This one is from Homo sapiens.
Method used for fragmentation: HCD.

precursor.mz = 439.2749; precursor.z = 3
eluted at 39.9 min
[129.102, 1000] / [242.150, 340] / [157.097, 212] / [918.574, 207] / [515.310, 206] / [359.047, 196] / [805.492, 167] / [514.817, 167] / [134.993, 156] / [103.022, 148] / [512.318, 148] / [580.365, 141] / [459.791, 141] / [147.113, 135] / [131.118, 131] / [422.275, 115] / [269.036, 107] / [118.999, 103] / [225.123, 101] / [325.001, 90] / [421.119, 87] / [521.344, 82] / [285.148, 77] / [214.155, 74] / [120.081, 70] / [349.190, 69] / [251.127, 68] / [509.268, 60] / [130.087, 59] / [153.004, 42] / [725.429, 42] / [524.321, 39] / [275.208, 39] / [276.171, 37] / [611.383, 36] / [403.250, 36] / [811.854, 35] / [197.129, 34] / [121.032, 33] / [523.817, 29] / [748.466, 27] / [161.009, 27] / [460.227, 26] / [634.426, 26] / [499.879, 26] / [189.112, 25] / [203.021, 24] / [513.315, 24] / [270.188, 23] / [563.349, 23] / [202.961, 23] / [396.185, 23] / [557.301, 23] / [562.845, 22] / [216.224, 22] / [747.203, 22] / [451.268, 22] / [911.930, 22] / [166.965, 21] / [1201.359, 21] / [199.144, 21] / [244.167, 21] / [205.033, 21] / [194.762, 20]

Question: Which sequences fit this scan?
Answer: GVLQLGNIVFKK - 0.99

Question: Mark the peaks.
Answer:
| m/z | ion |
|---|---|
| 129.102 | a2 |
| 242.150 | int(LQ) |
| 157.097 | b2 |
| 918.574 | y8 |
| 515.310 | y9-NH3^2+ |
| 805.492 | y7 |
| 580.365 | y10^2+ |
| 459.791 | y8^2+ |
| 147.113 | y1 |
| 422.275 | y3 |
| 521.344 | y4 |
| 214.155 | int(LQ-CO) |
| 120.081 | imm(F) |
| 130.087 | y1-NH3 |
| 275.208 | y2 |
| 276.171 | int(FK) |
| 403.250 | y7^2+ |
| 523.817 | y9^2+ |
| 748.466 | y6 |
| 634.426 | y5 |